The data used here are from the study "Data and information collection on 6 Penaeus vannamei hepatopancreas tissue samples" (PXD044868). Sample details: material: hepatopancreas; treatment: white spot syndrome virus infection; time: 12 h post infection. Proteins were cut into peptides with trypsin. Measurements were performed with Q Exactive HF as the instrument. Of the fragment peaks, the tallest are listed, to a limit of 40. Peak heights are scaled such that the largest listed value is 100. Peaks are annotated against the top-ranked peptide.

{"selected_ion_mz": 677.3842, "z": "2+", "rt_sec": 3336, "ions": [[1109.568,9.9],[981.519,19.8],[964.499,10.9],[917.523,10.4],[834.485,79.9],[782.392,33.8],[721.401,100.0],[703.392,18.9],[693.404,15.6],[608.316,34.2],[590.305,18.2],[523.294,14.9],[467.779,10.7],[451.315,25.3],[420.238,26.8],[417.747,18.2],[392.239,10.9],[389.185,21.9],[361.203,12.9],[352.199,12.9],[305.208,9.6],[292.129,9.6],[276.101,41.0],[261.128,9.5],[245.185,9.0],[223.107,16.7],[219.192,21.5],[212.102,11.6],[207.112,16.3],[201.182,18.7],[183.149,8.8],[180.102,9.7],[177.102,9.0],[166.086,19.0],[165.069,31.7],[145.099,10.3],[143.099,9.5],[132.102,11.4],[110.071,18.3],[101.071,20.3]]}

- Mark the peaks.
  101.071	immonium Q
132.102	y1
245.185	y2
261.128	int IM[Oxidation]
276.101	int M[Oxidation]Q
389.185	int IM[Oxidation]Q
392.239	a1
420.238	b1
590.305	b3-H2O
608.316	b3
693.404	a4
703.392	b4-H2O
721.401	b4
834.485	b5
917.523	b6-CH4SO
981.519	b6
1109.568	b7

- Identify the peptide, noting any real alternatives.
  [iTRAQ8plex]-DSTLIM[Oxidation]QLL 99%

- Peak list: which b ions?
  b1, b3, b4, b5, b6 and b7.